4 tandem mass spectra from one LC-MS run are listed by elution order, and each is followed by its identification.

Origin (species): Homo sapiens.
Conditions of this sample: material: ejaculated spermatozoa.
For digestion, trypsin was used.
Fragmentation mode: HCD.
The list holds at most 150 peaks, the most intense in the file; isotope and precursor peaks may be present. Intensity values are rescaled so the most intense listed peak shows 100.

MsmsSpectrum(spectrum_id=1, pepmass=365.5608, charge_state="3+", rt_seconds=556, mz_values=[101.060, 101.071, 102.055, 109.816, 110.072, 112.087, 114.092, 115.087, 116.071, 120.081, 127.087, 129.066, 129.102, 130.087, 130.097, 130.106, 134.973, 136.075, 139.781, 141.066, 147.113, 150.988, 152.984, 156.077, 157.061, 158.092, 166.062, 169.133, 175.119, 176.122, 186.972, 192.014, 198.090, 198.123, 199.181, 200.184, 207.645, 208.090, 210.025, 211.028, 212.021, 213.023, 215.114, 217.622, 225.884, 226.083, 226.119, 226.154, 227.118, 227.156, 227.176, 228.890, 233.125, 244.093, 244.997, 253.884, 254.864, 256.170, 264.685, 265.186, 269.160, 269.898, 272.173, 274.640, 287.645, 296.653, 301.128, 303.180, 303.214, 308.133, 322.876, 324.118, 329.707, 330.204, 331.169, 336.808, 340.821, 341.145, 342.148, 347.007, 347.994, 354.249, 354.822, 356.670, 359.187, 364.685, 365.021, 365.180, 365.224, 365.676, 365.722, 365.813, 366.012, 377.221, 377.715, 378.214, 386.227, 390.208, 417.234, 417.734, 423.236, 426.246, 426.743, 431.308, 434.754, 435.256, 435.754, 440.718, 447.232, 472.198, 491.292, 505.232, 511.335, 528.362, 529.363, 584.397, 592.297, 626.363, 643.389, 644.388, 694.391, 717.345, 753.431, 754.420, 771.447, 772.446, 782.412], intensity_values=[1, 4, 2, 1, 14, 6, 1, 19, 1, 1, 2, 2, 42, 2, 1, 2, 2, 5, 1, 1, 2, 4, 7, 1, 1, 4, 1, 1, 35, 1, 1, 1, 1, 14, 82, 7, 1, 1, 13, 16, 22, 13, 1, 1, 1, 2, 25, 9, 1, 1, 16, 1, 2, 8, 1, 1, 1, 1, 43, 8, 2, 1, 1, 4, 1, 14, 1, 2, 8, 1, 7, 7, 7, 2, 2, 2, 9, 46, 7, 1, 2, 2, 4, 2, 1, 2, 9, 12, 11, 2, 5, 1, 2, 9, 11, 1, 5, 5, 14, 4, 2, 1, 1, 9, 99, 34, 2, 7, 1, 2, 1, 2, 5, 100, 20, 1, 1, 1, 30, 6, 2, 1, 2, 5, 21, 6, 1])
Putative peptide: LLPQDPKKR
Conf.: high, 99%
Interpreted peaks: immonium Q = 101.07, immonium R-NH3 = 112.09, y1-NH3 = 158.09, y1 = 175.12, y1 13C = 176.12, PQ-CO internal = 198.12, a2 = 199.18, a2 13C = 200.18, y3-NH3++ = 207.65, PQ internal = 226.12, PK internal = 226.15, PK internal 13C = 227.16, b2 = 227.18, QD internal = 244.09, y4-NH3++ = 256.17, y4++ = 264.69, y4++ 13C = 265.19, y2 = 303.21, PQD internal = 341.15, PQD internal 13C = 342.15, PKK internal = 354.25, y6-H2O++ = 377.22, y6-NH3++ = 377.72, y6-NH3++ 13C = 378.21, y6++ = 386.23, y3 = 431.31, y7++ = 434.75, y7++ 13C = 435.26, y7++ 13C2 = 435.75, y8++ = 491.29, y4-NH3 = 511.34, y4 = 528.36, y4 13C = 529.36, y5-NH3 = 626.36, y5 = 643.39, y5 13C = 644.39, PQDPKK internal = 694.39, y6-H2O = 753.43, y6-NH3 = 754.42, y6 = 771.45, y6 13C = 772.45

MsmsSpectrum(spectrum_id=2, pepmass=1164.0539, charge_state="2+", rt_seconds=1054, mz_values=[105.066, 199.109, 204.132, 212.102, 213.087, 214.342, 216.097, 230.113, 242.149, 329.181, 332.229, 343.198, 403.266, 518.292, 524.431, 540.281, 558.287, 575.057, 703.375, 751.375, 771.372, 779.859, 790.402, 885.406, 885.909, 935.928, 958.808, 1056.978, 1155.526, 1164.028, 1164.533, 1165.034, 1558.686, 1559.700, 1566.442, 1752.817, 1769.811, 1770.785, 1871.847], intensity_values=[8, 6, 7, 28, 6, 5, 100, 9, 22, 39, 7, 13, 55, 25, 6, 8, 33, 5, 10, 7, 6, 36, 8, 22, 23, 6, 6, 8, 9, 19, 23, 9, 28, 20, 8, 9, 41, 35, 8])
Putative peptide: SQIQTPNPNQDQWSGQN(+0.98)AKGK
Conf.: high, 99%
Interpreted peaks: TP internal = 199.11, y2 = 204.13, PN internal = 212.10, b2 = 216.10, QT internal = 230.11, QI internal = 242.15, b3 = 329.18, y3 = 332.23, IQT internal = 343.20, y4 = 403.27, y5 = 518.29, b5-H2O = 540.28, b5 = 558.29, y7 = 703.38, b7-H2O = 751.38, y14++ = 779.86, y8 = 790.40, y16++ = 885.41, y16++ 13C = 885.91, y17++ = 935.93, precursor-NH3++ = 1155.53, y16 = 1769.81

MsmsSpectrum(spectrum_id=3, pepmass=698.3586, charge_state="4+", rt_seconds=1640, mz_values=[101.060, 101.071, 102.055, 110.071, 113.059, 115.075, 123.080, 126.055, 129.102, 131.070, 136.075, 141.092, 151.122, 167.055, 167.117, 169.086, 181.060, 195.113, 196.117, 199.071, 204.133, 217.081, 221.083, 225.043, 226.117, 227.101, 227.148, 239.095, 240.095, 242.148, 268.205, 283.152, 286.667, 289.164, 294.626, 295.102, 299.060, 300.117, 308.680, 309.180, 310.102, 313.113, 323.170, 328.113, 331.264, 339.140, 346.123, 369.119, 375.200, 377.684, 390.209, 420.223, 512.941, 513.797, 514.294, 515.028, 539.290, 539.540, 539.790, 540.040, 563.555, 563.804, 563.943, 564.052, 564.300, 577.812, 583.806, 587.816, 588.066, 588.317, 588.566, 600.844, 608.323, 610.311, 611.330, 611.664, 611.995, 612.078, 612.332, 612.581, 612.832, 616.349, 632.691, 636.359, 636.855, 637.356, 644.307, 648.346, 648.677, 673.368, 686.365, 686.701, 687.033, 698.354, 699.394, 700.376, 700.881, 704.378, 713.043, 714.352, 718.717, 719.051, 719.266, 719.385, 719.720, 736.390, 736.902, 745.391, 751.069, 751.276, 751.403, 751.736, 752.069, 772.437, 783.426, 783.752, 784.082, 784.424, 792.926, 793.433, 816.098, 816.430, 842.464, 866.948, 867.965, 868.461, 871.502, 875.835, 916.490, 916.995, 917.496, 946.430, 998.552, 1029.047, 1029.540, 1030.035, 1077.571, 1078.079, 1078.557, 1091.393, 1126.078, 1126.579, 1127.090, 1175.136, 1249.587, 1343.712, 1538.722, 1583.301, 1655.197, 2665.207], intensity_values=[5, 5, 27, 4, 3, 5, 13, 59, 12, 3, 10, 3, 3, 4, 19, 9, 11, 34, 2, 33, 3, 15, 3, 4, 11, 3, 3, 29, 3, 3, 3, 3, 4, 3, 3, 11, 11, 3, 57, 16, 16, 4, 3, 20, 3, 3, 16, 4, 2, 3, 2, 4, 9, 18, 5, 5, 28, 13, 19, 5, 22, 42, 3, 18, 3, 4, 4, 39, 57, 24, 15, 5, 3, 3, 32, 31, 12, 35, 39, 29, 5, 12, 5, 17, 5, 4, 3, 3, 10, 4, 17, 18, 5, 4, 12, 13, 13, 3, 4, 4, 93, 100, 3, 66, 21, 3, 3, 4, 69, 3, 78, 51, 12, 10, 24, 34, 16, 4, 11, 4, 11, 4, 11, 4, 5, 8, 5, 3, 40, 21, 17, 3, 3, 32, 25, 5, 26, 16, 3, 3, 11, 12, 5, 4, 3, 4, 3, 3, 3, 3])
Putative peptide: (+42.01)-SSEPPPPPQPPTHQASVGLLDTPRSR
Conf.: high, 99%
Interpreted peaks: immonium Q = 101.07, a1 = 102.06, immonium H = 110.07, PP-CO internal = 167.12, PP internal = 195.11, PP internal 13C = 196.12, b2-H2O = 199.07, b2 = 217.08, PQ internal = 226.12, EP internal = 227.10, y5++ = 308.68, y5++ 13C = 309.18, PPQ internal = 323.17, b3-H2O = 328.11, b3 = 346.12, PPPQ internal = 420.22, y14+++ = 512.94, y11++ = 600.84, y17+++ = 611.33, y17+++ 13C = 611.66, y17+++ 13C2 = 612.00, y23++++ = 612.08, y23++++ 13C = 612.33, y23++++ 13C2 = 612.58, y23++++ 13C3 = 612.83, y5 = 616.35, y12++ = 636.36, y19+++ = 686.37, y19+++ 13C = 686.70, y19+++ 13C2 = 687.03, precursor++++ = 698.35, y6-NH3 = 714.35, y20+++ = 718.72, y20+++ 13C = 719.05, y20+++ 13C2 = 719.39, y20+++ 13C3 = 719.72, y21+++ = 751.07, y21+++ 13C = 751.40, y21+++ 13C2 = 751.74, y21+++ 13C3 = 752.07, y22+++ = 783.43, y16++ = 867.97, y16++ 13C = 868.46, y17++ = 916.49, y17++ 13C = 917.00, y17++ 13C2 = 917.50, y19++ = 1029.05, y19++ 13C = 1029.54, y19++ 13C2 = 1030.04, y20++ = 1077.57, y20++ 13C = 1078.08

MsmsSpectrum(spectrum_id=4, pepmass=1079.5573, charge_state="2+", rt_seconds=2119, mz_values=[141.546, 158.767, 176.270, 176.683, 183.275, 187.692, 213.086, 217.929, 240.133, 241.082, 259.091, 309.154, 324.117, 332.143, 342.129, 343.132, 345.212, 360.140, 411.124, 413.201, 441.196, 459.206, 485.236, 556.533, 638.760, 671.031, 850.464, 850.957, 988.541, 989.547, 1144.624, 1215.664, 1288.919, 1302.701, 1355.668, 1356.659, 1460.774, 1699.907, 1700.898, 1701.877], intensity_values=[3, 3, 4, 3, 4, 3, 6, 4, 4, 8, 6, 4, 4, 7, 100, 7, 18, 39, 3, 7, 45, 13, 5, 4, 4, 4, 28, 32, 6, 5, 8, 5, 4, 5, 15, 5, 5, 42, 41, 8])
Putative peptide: (+42.01)-SETVPAASASAGVAAMEKLPTK
Conf.: fairly high, 90%
Interpreted peaks: PAA internal = 240.13, b2-H2O = 241.08, b2 = 259.09, a3 = 332.14, b3-H2O = 342.13, b3-H2O 13C = 343.13, y3 = 345.21, b3 = 360.14, b4-H2O = 441.20, b4 = 459.21, PAASAS internal = 485.24, y18++ = 850.46, y9 = 988.54, y9 13C = 989.55, y11 = 1144.62, y12 = 1215.66, y13 = 1302.70, y15 = 1460.77, y18 = 1699.91, y18 13C = 1700.90